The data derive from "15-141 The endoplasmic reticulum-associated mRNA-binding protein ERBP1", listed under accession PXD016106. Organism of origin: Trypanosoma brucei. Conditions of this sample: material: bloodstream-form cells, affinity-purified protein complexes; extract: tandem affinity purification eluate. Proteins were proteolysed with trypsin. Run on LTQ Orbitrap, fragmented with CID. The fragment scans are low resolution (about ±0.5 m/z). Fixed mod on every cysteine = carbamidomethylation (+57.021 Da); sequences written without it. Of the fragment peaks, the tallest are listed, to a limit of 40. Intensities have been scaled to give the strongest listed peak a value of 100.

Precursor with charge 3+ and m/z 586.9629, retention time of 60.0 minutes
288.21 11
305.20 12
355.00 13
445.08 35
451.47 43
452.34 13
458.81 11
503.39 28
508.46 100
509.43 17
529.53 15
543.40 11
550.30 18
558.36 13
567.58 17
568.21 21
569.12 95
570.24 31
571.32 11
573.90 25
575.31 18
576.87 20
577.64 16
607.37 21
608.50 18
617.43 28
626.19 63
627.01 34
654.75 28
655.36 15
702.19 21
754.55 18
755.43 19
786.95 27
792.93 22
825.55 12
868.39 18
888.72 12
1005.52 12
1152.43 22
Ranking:
1) DASDTLVTMAFVGYLR, probability 0.99
PTMs: none
Chemical formula: C78H123N19O25S
Explained intensity: 54%
Bonds covered: 9 of 15
Observed mass: 1757.867 Da
Peak identities: y2 288.21, y3 451.47, y3 iso1 452.34, b9-H2O^2 458.81, b10^2 503.39, y4 508.46, y4 iso1 509.43, y9^2 529.53, a6 575.31, b11^2 576.87, y5 607.37, b12-H2O^2 617.43, b12^2 626.19, b13^2 654.75, y6 754.55, y14^2 786.95, b15^2 792.93, y7 825.55, b10 1005.52, b11 1152.43